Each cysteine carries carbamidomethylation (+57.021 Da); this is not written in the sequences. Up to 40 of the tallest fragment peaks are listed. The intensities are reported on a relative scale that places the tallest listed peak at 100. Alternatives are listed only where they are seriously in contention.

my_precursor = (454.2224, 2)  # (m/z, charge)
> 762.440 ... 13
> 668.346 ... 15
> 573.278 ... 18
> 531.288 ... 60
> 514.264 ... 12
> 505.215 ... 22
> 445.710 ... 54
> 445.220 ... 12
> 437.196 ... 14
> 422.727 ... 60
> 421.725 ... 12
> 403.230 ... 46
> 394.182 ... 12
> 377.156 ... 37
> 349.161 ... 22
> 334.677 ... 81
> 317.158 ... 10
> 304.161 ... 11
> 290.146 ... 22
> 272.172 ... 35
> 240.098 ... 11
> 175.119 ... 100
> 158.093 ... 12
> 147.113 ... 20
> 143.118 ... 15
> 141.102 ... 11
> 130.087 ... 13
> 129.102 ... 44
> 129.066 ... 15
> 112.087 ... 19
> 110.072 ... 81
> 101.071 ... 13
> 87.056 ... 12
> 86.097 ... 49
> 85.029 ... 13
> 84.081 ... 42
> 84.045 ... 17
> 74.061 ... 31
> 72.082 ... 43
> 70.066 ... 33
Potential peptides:
1. [Gln->pyro-Glu]-QQHQLDR: firm
Formula: C37H58N14O13
Calculated monoisotopic mass: 906.4308 Da
Precursor error: -0.6 ppm
Backbone bonds with an ion: 5 of 6
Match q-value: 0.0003
Observed mass: 906.430 Da
Order taken from the database: Q1-Q2
Fragment ions:
175.12,y1
290.15,y2
403.23,y3
531.29,y4
668.35,y5
334.68,y5++
240.10,b2
377.16,b3
505.22,b4
158.09,y1-NH3
514.26,y4-NH3
84.05,a1
349.16,a3
445.22,parent-H2O++
445.71,parent-NH3++
394.18,int. QHQ
86.10,imm(L/I)
101.07,imm(Q)
110.07,imm(H)
112.09,imm(R-NH3)

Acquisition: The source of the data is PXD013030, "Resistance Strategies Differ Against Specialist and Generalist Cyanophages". Experimental condition: organism: Synechococcus; treatment: cyanophage infection. Peptides were produced with trypsin as the protease. Fragment spectra were generated by HCD and measured on Q Exactive.